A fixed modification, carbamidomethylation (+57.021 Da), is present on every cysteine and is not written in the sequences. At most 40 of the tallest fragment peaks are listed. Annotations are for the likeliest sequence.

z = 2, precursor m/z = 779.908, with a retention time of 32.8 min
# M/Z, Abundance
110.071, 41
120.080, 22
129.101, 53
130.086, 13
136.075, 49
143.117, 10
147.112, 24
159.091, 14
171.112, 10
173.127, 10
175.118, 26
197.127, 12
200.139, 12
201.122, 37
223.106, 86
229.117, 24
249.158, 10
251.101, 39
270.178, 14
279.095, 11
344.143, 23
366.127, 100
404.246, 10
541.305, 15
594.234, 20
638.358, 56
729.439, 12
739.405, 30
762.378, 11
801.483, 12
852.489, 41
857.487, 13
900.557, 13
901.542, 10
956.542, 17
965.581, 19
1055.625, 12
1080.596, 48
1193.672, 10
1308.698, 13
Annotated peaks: 147.112 (y1+), 404.246 (y4+), 541.305 (y5+), 638.358 (y6+), 739.405 (y7+), 852.489 (y8+), 965.581 (y9+), 1080.596 (y10+), 1193.672 (y11+), 1308.698 (y12+), 251.101 (b2+), 366.127 (b3+), 594.234 (b5+), 129.101 (y1-H2O+), 130.086 (y1-NH3+), 200.139 (y2-H2O+), 201.122 (y2-NH3+), 223.106 (a2+), 143.117 (int VA-CO), 171.112 (int VA), 229.117 (int DI), 279.095 (int YD), 344.143 (int DID), 110.071 (imm H), 136.075 (imm Y)
Proposed peptides:
1. SYDIDIITPHSVAK (prob. 99%)
Formula: C70H111N17O23 | Theoretical neutral mass: 1557.8039 Da | Matched intensity: 79% | Cleavages seen: 10 of 13 | Observed mass: 1557.801 Da

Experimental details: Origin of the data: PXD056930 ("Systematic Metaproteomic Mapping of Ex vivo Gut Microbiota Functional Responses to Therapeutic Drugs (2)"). The sample: organism: human gut metagenome; material: feces (ex vivo cultured gut microbiota). Digest: trypsin. Acquisition details: instrument Orbitrap Exploris 480, fragmentation HCD.